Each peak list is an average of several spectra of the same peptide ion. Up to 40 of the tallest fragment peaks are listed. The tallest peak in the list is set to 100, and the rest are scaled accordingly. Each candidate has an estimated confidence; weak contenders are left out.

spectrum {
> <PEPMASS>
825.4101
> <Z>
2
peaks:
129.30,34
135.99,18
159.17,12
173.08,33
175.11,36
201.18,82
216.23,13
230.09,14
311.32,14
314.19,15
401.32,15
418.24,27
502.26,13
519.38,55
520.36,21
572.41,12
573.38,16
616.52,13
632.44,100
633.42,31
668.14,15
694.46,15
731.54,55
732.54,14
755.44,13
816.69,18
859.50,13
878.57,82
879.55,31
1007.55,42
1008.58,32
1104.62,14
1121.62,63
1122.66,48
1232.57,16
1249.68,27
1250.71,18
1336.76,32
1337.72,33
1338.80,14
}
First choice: AELSQNEFVLTNER (0.99)
Modified residues: none | Elemental formula: C70H112N20O26 | Monoisotopic mass: 1648.8057 Da | Matched intensity: 84% | Bonds covered: 11 of 13 | Order not fixed by the main ion series: A1-E2, N12-E13
Marked peaks:
m/z 632.44: y5
m/z 201.18: b2
m/z 878.57: y7
m/z 1121.62: y9
m/z 731.54: y6
m/z 519.38: y4
m/z 1122.66: y9 13C
m/z 1007.55: y8
m/z 175.11: y1
m/z 173.08: a2
m/z 1337.72: y11 13C
m/z 1008.58: y8 13C
m/z 1336.76: y11
m/z 879.55: y7 13C
m/z 633.42: y5 13C
m/z 418.24: y3
m/z 1249.68: y10
m/z 520.36: y4 13C
m/z 1250.71: y10 13C
m/z 816.69: prec-18^2+
m/z 1232.57: b11 or y10-17
m/z 314.19: b3
m/z 401.32: b4
m/z 1104.62: y9-17
m/z 732.54: y6 13C
m/z 616.52: y10-18^2+
m/z 502.26: y4-17
m/z 755.44: b7-17

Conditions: Sample: Zea mays. Fragmentation type: HCD. Expect fragment mass errors of up to 0.5 m/z.